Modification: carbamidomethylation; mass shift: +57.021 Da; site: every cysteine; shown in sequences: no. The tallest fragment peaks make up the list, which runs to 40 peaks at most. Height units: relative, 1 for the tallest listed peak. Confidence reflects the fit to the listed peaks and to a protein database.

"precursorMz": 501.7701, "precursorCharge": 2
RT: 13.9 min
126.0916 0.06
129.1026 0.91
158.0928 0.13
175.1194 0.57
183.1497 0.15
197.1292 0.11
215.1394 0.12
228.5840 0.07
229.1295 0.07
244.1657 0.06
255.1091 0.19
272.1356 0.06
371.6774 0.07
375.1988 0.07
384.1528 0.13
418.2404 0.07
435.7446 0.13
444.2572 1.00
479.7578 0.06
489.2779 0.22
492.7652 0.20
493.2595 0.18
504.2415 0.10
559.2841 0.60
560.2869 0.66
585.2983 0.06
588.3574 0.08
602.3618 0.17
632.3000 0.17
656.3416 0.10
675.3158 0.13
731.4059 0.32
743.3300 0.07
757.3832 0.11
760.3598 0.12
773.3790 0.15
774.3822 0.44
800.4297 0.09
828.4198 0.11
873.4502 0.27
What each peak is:
- 158.0928: y1-17
- 175.1194: y1
- 229.1295: y2-17
- 255.1091: b2-17
- 272.1356: b2
- 384.1528: b3-17
- 418.2404: y4
- 435.7446: y8-17^2
- 444.2572: y8^2
- 489.2779: y5
- 492.7652: p-18^2
- 493.2595: p-17^2
- 585.2983: b5
- 602.3618: y6
- 656.3416: b6
- 731.4059: y7
- 757.3832: b7
- 800.4297: a8
- 828.4198: b8
Candidates, best first:
1) DREIAATAR	very strong, 99%
Mods: none
Calculated mass: 1001.5254 Da
Protein match: TBC1 domain family member 31 (TBC1D31, Q96DN5)
Protein positions: 807-815
Taxon: Homo sapiens

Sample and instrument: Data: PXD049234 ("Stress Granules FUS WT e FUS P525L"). Sampled organism(s): Homo sapiens. The study characterises the protein content of stress granules in a neural human cell model carrying wild-type FUS or the ALS-linked FUS P525L mutant. Stress granules induced by arsenite were immunoprecipitated through GFP-tagged G3BP1, with beads-only controls, in triplicate. Experimental condition: material: stress granule immunoprecipitate; genotype: FUS wild type; treatment: anti-GFP pull-down (GFP-G3BP1); stress: sodium arsenite 0.5 mM. Peptides were generated by digestion with trypsin. Peptides were fragmented with HCD and the spectra were recorded on Orbitrap Exploris 480.